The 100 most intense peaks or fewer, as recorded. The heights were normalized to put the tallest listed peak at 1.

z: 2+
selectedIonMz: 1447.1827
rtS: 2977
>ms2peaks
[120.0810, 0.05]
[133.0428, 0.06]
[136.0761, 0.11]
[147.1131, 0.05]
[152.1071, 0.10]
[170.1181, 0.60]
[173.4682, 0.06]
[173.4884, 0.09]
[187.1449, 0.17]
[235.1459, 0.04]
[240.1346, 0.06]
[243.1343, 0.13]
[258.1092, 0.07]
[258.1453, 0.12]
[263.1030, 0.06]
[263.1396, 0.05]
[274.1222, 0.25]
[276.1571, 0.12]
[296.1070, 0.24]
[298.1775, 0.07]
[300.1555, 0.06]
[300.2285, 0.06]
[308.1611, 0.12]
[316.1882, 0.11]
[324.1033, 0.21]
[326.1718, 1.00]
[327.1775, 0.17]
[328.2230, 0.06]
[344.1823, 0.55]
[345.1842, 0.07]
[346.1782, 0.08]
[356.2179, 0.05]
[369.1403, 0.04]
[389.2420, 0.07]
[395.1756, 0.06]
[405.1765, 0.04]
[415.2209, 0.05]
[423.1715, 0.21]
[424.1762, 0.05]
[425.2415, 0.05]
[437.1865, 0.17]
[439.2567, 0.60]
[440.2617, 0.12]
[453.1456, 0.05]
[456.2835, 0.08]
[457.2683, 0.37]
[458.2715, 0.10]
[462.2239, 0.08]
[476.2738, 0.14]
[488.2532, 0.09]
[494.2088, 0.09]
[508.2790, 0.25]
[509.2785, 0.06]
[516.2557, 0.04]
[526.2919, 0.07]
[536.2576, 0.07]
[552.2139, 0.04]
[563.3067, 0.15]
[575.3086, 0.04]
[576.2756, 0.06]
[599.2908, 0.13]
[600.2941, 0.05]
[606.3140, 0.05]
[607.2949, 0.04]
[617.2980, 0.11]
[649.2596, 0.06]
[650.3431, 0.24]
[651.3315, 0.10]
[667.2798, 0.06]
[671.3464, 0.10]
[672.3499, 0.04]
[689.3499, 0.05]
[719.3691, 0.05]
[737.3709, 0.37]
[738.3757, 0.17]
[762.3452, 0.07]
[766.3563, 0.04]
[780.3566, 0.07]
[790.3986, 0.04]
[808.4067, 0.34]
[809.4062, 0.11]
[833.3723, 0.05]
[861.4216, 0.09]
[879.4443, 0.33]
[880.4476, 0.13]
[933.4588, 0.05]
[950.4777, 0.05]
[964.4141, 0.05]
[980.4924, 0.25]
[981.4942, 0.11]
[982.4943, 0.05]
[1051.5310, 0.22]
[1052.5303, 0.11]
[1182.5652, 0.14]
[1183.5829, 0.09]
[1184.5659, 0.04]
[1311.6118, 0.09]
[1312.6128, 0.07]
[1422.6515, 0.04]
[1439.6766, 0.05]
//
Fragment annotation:
147.1131: y1
276.1571: y2
389.2420: y3
476.2738: y4
563.3067: y5
650.3431: y6
737.3709: y7
808.4067: y8
980.4924: y10
1051.5310: y11
1182.5652: y12
1311.6118: y13
1439.6766: y14
344.1823: b2
457.2683: b3
617.2980: b4
780.3566: b5
879.4443: b6
950.4777: b7
258.1453: y2-H2O
719.3691: y7-H2O
790.3986: y8-H2O
1422.6515: y14-NH3
326.1718: b2-H2O
439.2567: b3-H2O
599.2908: b4-H2O
762.3452: b5-H2O
861.4216: b6-H2O
316.1882: a2
235.1459: YV-CO internal
243.1343: LE internal
258.1092: EQ internal
263.1030: DF internal
263.1396: YV internal
274.1222: LC[Carbamidomethyl] internal
296.1070: C[Carbamidomethyl]Y-CO internal
300.1555: ALD internal
300.2285: K[hydroxyisobutyryl]L-CO internal
324.1033: C[Carbamidomethyl]Y internal
328.2230: K[hydroxyisobutyryl]L internal
405.1765: FEQ internal
423.1715: C[Carbamidomethyl]YV internal
437.1865: LC[Carbamidomethyl]Y internal
488.2532: K[hydroxyisobutyryl]LC[Carbamidomethyl] internal
494.2088: C[Carbamidomethyl]YVA internal
536.2576: LC[Carbamidomethyl]YV internal
120.0810: F immonium
133.0428: C(cam) immonium
136.0761: Y immonium
327.1775: b2-H2O M+1
345.1842: b2 M+1
424.1762: C[Carbamidomethyl]YV internal M+1
440.2617: b3-H2O M+1
458.2715: b3 M+1
600.2941: b4-H2O M+1
738.3757: y7 M+1
809.4062: y8 M+1
880.4476: b6 M+1
981.4942: y10 M+1
982.4943: y10 M+2
1052.5303: y11 M+1
1312.6128: y13 M+1
Match: EK[hydroxyisobutyryl]LC[Carbamidomethyl]YVALDFEQEMATAASSSSLEK 90%
Modifications: hydroxyisobutyrylation on K2 and carbamidomethylation on C4 | Calculated mass: 2892.3409 Da | Error: +3.4 ppm | Intensity explained: 75% | Bond coverage: 19 of 24 | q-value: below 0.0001 | Precursor neutral mass: 2892.351 Da

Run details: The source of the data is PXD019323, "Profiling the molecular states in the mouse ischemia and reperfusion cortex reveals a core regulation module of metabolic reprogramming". The sample material stems from Mus musculus. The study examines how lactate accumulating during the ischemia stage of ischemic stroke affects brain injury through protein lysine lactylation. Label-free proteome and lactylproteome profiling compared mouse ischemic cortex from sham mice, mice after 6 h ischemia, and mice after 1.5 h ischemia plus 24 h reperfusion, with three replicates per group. The digesting enzyme was trypsin. Fragmentation was carried out by HCD, with Q Exactive Plus as the instrument.